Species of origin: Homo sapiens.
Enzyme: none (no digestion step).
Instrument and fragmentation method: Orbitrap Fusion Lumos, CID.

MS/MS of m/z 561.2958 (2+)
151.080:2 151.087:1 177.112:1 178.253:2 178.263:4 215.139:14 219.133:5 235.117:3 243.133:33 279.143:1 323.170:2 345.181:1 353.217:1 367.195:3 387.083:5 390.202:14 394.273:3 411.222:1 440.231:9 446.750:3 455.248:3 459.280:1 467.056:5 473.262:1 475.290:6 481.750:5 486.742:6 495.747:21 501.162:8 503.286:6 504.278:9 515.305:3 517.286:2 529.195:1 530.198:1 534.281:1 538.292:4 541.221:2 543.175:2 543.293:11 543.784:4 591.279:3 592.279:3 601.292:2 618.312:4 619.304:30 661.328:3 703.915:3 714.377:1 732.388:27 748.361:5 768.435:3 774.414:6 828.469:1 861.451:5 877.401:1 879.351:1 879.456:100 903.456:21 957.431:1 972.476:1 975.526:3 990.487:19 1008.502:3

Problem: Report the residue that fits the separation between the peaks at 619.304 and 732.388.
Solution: The peaks are 113.084 apart, matching leucine or isoleucine (L/I) with residue mass 113.084.

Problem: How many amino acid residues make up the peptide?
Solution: 9 residues long.

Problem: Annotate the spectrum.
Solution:
| m/z | ion |
|---|---|
| 219.133 | y_2 +SI |
| 504.278 | y_4 +RE |
| 619.304 | y_5 +D |
| 732.388 | y_6 +L |
| 879.456 | y_7 +F |
| 440.231 | y_7++ |
| 1008.502 | y_8 +E |
| 243.133 | b_2 +LE |
| 390.202 | b_3 +F |
| 503.286 | b_4 +L |
| 618.312 | b_5 +D |
| 774.414 | b_6 +R |
| 903.456 | b_7 +E |
| 990.487 | b_8 +S |
| 495.747 | b_8++ |
| 601.292 | y_5-H2O |
| 714.377 | y_6-H2O |
| 861.451 | y_7-H2O |
| 972.476 | b_8-H2O |
| 486.742 | b_8-H2O++ |
| 215.139 | a_2 |
| 475.290 | a_4 |

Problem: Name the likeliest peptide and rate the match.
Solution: LEFLDRESI
Certainty: 0.99

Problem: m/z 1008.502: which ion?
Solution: The ion y_8 accounts for m/z 1008.502: the last 8 residues (EFLDRESI), charge 1+.

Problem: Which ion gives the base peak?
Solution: The signal at m/z 879.456 is annotated y_7: the last 7 residues (FLDRESI), charge 1+.

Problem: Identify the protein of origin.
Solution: Filamin-A (FLNA, P21333), residues 111 to 119; the same sequence is also encoded elsewhere (other genes: 1).

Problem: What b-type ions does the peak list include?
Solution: b2, b3, b4, b5, b6, b7 and b8.